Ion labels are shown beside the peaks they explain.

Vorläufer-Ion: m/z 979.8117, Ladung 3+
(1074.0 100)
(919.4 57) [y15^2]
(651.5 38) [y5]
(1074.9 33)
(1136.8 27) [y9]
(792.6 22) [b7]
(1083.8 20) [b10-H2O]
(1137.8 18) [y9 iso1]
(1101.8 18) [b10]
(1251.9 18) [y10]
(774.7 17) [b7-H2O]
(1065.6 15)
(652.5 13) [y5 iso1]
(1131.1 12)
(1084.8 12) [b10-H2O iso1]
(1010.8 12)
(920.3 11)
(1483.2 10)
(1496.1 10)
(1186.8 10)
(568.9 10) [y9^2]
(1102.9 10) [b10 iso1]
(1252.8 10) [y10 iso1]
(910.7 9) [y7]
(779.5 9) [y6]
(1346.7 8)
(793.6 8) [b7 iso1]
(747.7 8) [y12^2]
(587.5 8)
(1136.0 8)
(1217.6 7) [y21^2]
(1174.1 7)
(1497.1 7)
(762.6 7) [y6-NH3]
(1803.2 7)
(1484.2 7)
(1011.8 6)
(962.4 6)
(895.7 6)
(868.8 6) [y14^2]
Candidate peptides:
1. FVEESSLPLVTELNQDPEMQPFLM(ox)K 90%
Precursor mass error: -1.9 ppm | Explained intensity: 55% | Bonds covered: 10 of 24 | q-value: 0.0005 | Protein: Protein disulfide-isomerase (SELMODRAFT_142613, D8R0G0) | Protein positions: 232-256 | Precursor neutral mass: 2936.413 Da

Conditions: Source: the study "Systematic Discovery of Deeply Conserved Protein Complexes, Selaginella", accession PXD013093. Taxon: Selaginella moellendorffii. Sample conditions: run type: fraction series; material: green tissue; extract: native protein extract, size exclusion chromatography; fraction: SEC fraction 23. Cleavage enzyme: trypsin. MS used: Orbitrap Fusion Lumos. Fragment m/z values are accurate only to about 0.5.